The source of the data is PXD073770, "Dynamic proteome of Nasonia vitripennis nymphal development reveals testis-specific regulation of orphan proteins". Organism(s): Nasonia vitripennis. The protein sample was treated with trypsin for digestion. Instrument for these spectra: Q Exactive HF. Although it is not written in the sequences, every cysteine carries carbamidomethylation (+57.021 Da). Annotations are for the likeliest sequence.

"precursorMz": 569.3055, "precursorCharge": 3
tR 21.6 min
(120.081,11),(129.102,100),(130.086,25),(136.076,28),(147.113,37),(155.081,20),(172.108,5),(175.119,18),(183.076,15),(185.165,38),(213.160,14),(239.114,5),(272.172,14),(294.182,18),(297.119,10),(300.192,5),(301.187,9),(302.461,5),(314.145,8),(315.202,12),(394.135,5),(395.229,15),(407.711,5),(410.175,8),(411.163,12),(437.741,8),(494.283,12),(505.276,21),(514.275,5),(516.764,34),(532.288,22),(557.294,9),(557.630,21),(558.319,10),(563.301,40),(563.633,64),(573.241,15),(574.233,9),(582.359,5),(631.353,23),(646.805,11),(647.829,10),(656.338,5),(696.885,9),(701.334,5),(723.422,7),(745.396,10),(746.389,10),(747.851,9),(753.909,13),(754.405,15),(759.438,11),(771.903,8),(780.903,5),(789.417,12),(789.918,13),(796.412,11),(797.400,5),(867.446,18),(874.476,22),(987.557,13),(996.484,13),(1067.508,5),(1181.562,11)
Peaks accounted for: y1 +K at 147.11; y2 +F at 294.18; y3 +T at 395.23; y4 +H at 532.29; y5 +V at 631.35; y6 +K at 759.44; y7 +D at 874.48; y7^2 at 437.74; y8 +I at 987.56; y8^2 at 494.28; y11^2 +NYK at 696.89; y12^2 +N at 753.91; y13^2 +A at 789.42; b3 +QAN at 314.15; b11^2 at 656.34; y1-H2O at 129.10; y1-NH3 at 130.09; y4-H2O at 514.28; y12-NH3^2 at 745.40; y13-NH3^2 at 780.90; b2-NH3 at 183.08; b3-NH3 at 297.12; b4-H2O at 410.18; b4-NH3 at 411.16; b5-H2O at 573.24; b5-NH3 at 574.23; b6-H2O at 701.33; b7-H2O^2 at 407.71; b11-NH3^2 at 647.83; a2 at 172.11; precursor-H2O^3 at 563.30; precursor-NH3^3 at 563.63; int HT at 239.11; F immonium at 120.08; Y immonium at 136.08; y12^2 13C at 754.41; y13^2 13C at 789.92
Call: QANNYKIDKVHTFK
P(correct): 99%
Modifications: none | Chemical formula: C77H120N22O22 | Monoisotopic mass: 1704.8948 Da | Bonds covered: 11 of 13 | Species: Nasonia vitripennis | Observed mass: 1704.895 Da